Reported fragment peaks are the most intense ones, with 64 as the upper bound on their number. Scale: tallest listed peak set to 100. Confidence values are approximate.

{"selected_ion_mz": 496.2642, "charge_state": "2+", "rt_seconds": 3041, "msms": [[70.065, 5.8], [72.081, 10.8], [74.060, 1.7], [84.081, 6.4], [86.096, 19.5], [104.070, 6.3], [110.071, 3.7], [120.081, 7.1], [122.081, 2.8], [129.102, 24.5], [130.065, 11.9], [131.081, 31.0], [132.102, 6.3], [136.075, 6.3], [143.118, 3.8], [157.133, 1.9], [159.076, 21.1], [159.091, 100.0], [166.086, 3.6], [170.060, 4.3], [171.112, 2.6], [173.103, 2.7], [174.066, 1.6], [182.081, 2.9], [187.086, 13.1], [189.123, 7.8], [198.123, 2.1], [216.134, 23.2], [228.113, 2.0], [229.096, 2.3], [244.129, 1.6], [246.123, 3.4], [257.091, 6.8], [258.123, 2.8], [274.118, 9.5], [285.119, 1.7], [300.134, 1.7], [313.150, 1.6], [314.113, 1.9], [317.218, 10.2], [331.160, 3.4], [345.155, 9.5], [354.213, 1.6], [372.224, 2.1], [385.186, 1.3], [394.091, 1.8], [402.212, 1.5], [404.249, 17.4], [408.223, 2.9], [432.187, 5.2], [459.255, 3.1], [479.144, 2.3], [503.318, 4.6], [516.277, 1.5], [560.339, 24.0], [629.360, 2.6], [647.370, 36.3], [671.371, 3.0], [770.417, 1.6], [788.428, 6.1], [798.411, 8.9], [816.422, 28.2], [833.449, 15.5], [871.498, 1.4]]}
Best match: SAWSGVSKGL [99%]
Mods: none
Calculated monoisotopic mass: 990.5134 Da
Matched intensity: 72%
Protein: Cytokine receptor common subunit gamma (IL2RG, P31785)
Location: 308-317
Taxon: Homo sapiens
Observed mass: 990.514 Da
Assignments:
132.102 y1
189.123 y2
317.218 y3
404.249 y4
503.318 y5
560.339 y6
647.370 y7
833.449 y8
159.076 b2
345.155 b3
432.187 b4
171.112 y2-H2O
629.360 y7-H2O
816.422 y8-NH3
408.223 y8-H2O^2
131.081 a2
198.123 internal-SK-H2O
216.134 internal-SK
244.129 internal-SGV
246.123 internal-WS-CO
258.123 internal-AW
274.118 internal-WS
331.160 internal-SGVS
372.224 internal-GVSK
72.081 imm(V)
84.081 imm(K-NH3)
86.096 imm(L/I)
159.091 imm(W)

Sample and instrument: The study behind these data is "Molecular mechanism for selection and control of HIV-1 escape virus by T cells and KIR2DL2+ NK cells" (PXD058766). Organisms in this study: Homo sapiens and Human immunodeficiency virus 1. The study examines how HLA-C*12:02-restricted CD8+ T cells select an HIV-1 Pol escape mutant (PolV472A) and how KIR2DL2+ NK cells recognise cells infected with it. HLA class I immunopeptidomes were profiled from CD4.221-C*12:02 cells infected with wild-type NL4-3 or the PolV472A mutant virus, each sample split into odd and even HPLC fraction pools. Experimental condition: strain: CD4.221-C*12:02; material: B lymphoblastoid cells; treatment: HIV-1 NL4-3 infection; genotype: virus wild type; time: 3 days post infection; extract: HLA class I peptides (W6/32 immunoprecipitation); fraction: odd fraction pool. No digest: the peptides were measured without adding a protease. The mass spectrometer used for acquisition was Q Exactive HF.